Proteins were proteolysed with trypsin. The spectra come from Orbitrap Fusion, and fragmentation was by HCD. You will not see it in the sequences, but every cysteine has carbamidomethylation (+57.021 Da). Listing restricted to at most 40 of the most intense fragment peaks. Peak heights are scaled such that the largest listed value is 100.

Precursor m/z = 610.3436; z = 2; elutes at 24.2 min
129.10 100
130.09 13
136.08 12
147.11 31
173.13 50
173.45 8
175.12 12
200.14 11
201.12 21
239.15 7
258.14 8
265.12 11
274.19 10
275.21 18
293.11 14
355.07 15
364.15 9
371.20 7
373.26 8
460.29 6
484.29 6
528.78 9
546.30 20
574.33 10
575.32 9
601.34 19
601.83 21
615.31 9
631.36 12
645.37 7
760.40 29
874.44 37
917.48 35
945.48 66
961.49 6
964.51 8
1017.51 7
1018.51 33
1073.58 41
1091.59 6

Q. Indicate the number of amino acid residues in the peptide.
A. 10 amino acid residues.

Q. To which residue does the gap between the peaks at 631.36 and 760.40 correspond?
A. The peaks are 129.04 apart, matching glutamate (E) with residue mass 129.04.

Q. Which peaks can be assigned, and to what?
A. y1 +K 147.11 | y2 +K 275.21 | y4 +NA 460.29 | y8 964.51 | b3 +VRD 371.20 | b4 +L 484.29 | b5 +F 631.36 | b6 +E 760.40 | b7 +N 874.44 | b8 +A 945.48 | b9 +K 1073.58 | y1-H2O 129.10 | y1-NH3 130.09 | b2-NH3 239.15 | b9-NH3++ 528.78 | a8 917.48 | parent-H2O++ 601.34 | parent-NH3++ 601.83 | int(AK) 200.14

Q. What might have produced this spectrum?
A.
1. VRDLFENAKK [very high]

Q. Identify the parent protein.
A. ATP-dependent zinc metalloprotease FtsH (ftsH, A0AA86DYV8, Sulfurospirillum multivorans), residues 264 to 273.

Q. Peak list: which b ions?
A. b3, b4, b5, b6, b7, b8 and b9.